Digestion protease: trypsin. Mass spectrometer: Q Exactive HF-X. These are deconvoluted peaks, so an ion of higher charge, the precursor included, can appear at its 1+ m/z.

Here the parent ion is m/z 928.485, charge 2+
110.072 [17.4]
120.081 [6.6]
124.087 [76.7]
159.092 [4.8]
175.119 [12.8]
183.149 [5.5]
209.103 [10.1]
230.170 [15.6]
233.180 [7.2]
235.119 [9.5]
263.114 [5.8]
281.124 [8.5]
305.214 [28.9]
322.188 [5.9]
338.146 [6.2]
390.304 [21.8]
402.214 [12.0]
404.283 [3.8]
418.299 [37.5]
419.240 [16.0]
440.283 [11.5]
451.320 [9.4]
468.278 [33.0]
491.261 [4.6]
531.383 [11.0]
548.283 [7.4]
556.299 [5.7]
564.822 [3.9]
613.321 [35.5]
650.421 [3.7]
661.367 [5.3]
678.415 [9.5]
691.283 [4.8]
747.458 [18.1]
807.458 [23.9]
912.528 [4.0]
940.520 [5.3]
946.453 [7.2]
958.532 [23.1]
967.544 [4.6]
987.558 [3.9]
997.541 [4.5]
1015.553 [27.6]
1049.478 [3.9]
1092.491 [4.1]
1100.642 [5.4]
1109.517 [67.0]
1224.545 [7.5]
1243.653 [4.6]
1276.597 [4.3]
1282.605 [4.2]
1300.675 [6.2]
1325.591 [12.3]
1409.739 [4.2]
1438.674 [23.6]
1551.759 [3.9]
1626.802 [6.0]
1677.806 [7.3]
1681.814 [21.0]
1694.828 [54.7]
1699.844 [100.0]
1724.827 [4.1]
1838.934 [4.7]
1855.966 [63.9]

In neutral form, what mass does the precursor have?
Evaluating 2 × (m/z − 1.00728) gives 1854.955 Da.

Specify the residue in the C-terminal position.
Arginine (R).

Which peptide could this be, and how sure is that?
(+304.21)-ILTDYGFEGHPFR (99%)

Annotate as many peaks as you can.
110.072 is imm. H, 120.081 is imm. F, 175.119 is y1+, 305.214 is whole tag, 322.188 is y2+, 390.304 is a1+, 402.214 is y3-NH3+, 418.299 is b1+, 419.240 is y3+, 531.383 is b2+, 556.299 is y4+, 613.321 is y5+, 747.458 is b4+, 946.453 is y8+, 967.544 is b6+, 1092.491 is y9-NH3+, 1109.517 is y9+, 1224.545 is y10+, 1243.653 is b8+, 1300.675 is b9+, 1325.591 is y11+, 1438.674 is y12+, 1855.966 is p+

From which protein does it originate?
NADH dehydrogenase [ubiquinone] iron-sulfur protein 3, mitochondrial (NDUFS3, A0A9F2W8B6), residues 179 to 191.

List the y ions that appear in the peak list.
y1, y2, y3, y4, y5, y8, y9, y10, y11 and y12.

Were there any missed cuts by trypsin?
None were missed.

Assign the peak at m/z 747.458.
Ion: b4+. m/z: 747.458. Corresponds to the first 4 residues (ILTD), charge 1+.